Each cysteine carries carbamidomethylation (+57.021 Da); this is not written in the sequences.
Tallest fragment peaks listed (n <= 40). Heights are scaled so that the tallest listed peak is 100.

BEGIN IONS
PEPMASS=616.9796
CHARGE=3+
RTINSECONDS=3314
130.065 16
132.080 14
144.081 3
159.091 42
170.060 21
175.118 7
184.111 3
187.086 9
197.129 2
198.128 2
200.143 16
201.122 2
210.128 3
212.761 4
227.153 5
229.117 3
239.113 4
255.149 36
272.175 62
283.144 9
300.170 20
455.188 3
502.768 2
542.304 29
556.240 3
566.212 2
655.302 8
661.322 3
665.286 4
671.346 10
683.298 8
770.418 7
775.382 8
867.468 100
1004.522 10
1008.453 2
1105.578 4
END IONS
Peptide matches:
- WLVESETHPVEPAAQR (99%)
PTMs: none | Elemental formula: C82H125N23O26 | Monoisotopic mass: 1847.9166 Da | Mass error: +0.2 ppm | Bond coverage: 9 of 15 | Observed mass: 1847.917 Da | Order not shown by the fragments: W1-L2, V3-E4, S5-E6, P12-Q15
Explained peaks: 159.091 Imm-W; 175.118 y1; 197.129 int. PV; 201.122 int. VE-CO; 229.117 int. VE; 239.113 int. TH; 272.175 a2; 300.170 b2; 455.188 int. SETH; 502.768 y9(2+); 542.304 y5; 661.322 y12(2+); 671.346 y6; 770.418 y7; 775.382 y14(2+); 867.468 y8; 1004.522 y9; 1105.578 y10

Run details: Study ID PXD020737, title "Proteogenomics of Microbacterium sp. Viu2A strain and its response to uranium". The sample under study is from Microbacterium sp. For digestion, trypsin was used. MS/MS acquired on Q Exactive HF.